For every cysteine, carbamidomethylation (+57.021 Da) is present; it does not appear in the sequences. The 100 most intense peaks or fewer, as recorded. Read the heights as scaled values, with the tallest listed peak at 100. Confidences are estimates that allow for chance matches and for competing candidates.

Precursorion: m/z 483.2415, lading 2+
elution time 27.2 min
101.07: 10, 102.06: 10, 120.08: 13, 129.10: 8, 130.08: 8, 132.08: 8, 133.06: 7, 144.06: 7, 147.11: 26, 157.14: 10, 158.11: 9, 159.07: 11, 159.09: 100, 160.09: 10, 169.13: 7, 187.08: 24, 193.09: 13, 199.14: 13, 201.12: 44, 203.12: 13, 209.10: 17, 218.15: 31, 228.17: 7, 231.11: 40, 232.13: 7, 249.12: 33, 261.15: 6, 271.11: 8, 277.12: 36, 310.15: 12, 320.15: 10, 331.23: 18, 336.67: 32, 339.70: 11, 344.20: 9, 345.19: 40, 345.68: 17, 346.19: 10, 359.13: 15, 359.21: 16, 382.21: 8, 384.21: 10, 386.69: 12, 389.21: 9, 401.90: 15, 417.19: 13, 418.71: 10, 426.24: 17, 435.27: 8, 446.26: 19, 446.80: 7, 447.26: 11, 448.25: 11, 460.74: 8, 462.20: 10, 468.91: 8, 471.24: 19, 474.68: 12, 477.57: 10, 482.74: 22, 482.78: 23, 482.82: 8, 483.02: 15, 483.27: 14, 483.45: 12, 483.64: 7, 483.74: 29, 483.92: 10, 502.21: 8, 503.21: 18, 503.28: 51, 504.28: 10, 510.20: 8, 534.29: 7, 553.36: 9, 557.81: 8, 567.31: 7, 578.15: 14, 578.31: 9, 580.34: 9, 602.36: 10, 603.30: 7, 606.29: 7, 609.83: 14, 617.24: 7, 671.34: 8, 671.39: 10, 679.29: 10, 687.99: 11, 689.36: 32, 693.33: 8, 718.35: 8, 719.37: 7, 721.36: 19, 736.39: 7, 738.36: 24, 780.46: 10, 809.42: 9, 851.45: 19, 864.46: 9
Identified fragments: [(147.11, "y1 +K"), (218.15, "y2 +A"), (331.23, "y3 +I"), (446.26, "y4 +D"), (503.28, "y5 +G"), (689.36, "y6 +W"), (345.19, "y6^2"), (418.71, "y7^2 +F"), (277.12, "b2 +EF"), (129.10, "y1-H2O"), (130.08, "y1-NH3"), (201.12, "y2-NH3"), (671.34, "y6-H2O"), (336.67, "y6-NH3^2"), (502.21, "b4-H2O"), (617.24, "b5-H2O"), (102.06, "a1"), (249.12, "a2"), (359.13, "WGD internal"), (120.08, "imm(F)"), (159.09, "imm(W)"), (160.09, "imm(W) M+1"), (504.28, "y5 M+1")]
Top candidate: EFWGDIAK - secure
Calculated monoisotopic mass: 964.4654 Da | Share of listed intensity explained: 38% | Cleavages seen: 7 of 7 | Protein: Acetyl-coenzyme A synthetase, cytoplasmic (ACSS2, Q9NR19) | Residues: 60-67 | Organism: Homo sapiens | Measured neutral mass: 964.468 Da

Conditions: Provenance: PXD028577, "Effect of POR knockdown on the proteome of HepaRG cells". Species of origin: Homo sapiens. Conditions of this sample: strain: HepaRG; material: differentiated HepaRG cells. Proteins were digested with trypsin. Acquired on 6550 iFunnel Q-TOF LC/MS.